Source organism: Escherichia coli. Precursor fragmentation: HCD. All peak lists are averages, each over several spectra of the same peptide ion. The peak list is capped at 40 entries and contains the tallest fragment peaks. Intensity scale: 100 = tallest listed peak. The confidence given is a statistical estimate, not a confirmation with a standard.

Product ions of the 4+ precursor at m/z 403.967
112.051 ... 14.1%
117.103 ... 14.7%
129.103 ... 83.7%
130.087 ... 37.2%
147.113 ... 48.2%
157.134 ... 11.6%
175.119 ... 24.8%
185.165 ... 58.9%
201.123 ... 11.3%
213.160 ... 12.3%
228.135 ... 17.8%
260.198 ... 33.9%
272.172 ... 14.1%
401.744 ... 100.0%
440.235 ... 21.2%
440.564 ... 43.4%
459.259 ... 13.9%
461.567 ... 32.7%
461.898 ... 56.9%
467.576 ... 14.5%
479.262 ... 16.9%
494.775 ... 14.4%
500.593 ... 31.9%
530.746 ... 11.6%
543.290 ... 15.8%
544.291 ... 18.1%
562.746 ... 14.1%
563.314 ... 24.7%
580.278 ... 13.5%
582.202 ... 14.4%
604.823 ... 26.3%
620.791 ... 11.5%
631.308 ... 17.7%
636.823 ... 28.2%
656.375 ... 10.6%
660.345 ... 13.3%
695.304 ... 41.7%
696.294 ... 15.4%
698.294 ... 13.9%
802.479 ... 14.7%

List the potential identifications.
IVQM(ox)HAN(deam)KREEIK [confident, 99%]

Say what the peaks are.
y1-H2O at 129.103, y1-NH3 at 130.087, y1 at 147.113, a2 at 185.165, b2 at 213.160, internal VQ at 228.135, y2 at 260.198, y6(2+) at 401.744, y7(2+) at 459.259, y11(3+) at 467.576, y8(2+) at 494.775, y12(3+) at 500.593, internal KREE at 543.290, y10-CH4SO(2+) at 604.823, y10(2+) at 636.823, y5-H2O at 656.375, y6 at 802.479

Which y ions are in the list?
y1, y2, y6, y7, y8, y10, y11 and y12.

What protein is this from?
Elongation factor G (fusA, P0A6M8), residues 363 to 375.

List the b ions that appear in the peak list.
b2.

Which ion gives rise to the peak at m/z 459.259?
The peak at m/z 459.259 is the ion y7(2+), which here means the last 7 residues (NKREEIK), charge 2+.